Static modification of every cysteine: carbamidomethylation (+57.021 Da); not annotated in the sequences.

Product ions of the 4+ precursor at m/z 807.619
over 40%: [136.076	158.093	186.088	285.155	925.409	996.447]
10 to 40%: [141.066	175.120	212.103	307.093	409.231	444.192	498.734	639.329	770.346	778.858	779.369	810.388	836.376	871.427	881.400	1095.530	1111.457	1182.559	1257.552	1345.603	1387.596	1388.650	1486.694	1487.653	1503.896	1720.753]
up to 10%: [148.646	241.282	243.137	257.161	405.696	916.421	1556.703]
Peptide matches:
  NAVLELTHNYGTENDPNYSVAN(deam)GNTEPHR (fairly high)
Matched intensity: 75%; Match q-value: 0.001; Organism: Aspergillus oryzae; Neutral mass: 3226.447 Da
Fragment assignments: y1 +R (175.120) | y3 +PH (409.231) | y5 +TE (639.329) | y7 +GN (810.388) | y7^2 (405.696) | y8 +N(deam) (925.409) | y9 +A (996.447) | y9^2 (498.734) | y10 +V (1095.530) | y11 +S (1182.559) | y12 +Y (1345.603) | b2 +NA (186.088) | b3 +V (285.155) | b14 (1556.703) | b14^2 (778.858) | b15^2 +D (836.376) | b14-17^2 (770.346) | a2 (158.093) | a3 (257.161) | internal PN (212.103) | imm Y (136.076)

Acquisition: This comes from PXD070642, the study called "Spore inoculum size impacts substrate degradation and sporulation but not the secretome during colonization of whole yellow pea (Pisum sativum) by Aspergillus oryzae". The study covers Lathyrus oleraceus and Aspergillus oryzae RIB40. Conditions of this sample: material: aqueous extract of colonized pea; time: 7 days; medium: whole yellow pea (solid-state fermentation). Peptides were produced with trypsin as the protease. Spectrometer: Orbitrap Exploris 480.